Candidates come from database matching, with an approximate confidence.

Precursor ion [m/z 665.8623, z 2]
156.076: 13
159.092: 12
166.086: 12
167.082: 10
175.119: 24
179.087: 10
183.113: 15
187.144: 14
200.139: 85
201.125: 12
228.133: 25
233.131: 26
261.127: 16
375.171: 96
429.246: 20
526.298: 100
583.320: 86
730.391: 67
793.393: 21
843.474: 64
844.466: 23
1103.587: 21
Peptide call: NIM[+15.9949]IIFGPPGAGK
Confidence: firm, 99%
Formula: C61H99N15O16S | Error: -1.1 ppm | Intensity explained: 78% | Bond coverage: 7 of 12 | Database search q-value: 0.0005 | Measured neutral mass: 1329.710 Da | Residues the ladder does not order: N1-I2, P9-K13
Peak identities:
- 526.298: y6
- 375.171: b3
- 583.320: y7
- 200.139: a2
- 730.391: y8
- 843.474: y9
- 233.131: internal-IM[+15.9949]-CO
- 228.133: b2
- 1103.587: y11
- 429.246: y5
- 261.127: internal-IM[+15.9949]

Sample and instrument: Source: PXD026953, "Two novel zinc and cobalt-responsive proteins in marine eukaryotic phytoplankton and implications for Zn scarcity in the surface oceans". Conditions of this sample: organism: Thalassiosira pseudonana; strain: CCMP1335; material: whole cells; treatment: cobalt added (no zinc); time: log phase; medium: EDTA-buffered trace metal seawater medium. The proteins had been digested by trypsin. The spectra were recorded on Q Exactive.